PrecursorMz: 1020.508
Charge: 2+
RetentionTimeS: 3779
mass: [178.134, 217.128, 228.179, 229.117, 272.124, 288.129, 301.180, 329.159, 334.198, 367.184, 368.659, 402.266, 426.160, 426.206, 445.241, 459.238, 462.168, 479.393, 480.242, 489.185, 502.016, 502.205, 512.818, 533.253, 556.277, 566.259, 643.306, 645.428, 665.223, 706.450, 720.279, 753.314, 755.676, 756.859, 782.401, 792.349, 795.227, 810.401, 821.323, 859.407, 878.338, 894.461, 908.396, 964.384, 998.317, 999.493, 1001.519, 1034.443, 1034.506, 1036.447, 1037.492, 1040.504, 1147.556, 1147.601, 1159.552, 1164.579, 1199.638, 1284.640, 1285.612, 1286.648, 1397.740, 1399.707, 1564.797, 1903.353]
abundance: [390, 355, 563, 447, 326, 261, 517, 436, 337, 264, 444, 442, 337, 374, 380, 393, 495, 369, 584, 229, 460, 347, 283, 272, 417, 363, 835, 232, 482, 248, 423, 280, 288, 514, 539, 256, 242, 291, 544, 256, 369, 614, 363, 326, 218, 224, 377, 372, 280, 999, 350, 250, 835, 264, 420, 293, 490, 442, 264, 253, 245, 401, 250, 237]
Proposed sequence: LSGAQADLHIGEGDSIPFGR
Probability: 0.60
Runners-up: other (0.40)
Fragment annotation:
1034.506 y10
1147.556 y11
1284.640 y12
1397.740 y13
643.306 b7
459.238 y4-NH3

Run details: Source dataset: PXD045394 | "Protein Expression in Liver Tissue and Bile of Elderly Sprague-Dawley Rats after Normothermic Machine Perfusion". The sample was obtained from Rattus norvegicus. Protein digestion was performed with trypsin. MS instrument: impact II.